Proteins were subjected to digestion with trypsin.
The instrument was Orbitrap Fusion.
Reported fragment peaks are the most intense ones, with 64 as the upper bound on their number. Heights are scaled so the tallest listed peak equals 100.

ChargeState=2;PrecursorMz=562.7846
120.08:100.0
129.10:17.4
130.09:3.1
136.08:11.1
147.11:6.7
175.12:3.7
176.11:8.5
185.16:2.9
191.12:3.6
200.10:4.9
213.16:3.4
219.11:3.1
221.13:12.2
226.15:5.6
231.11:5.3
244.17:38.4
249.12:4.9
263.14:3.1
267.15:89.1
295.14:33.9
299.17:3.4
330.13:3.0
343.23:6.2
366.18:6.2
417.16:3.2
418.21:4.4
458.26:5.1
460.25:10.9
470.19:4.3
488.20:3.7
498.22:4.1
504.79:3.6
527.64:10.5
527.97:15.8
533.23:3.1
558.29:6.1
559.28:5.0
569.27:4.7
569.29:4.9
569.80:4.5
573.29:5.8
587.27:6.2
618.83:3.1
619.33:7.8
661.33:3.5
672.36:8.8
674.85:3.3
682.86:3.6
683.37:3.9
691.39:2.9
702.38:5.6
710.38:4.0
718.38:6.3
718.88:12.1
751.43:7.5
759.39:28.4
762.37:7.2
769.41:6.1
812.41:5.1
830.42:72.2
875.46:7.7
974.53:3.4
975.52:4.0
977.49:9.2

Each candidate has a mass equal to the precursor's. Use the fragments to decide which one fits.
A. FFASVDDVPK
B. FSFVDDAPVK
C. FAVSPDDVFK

A - FFASVDDVPK. Matched fragment ions of the b and y series: 11 for A, 3 for B and 3 for C.

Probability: 0.99
Fragment annotation: 120.08: imm(F), 129.10: y1-18, 130.09: y1-17, 147.11: y1, 191.12: int(FA-28), 219.11: int(FA), 226.15: y2-18, 244.17: y2, 267.15: a2, 295.14: b2, 330.13: int(VDD), 343.23: y3, 366.18: b3, 417.16: int(SVDD), 458.26: y4, 573.29: y5, 672.36: y6, 759.39: y7, 812.41: y8-18, 830.42: y8, 977.49: y9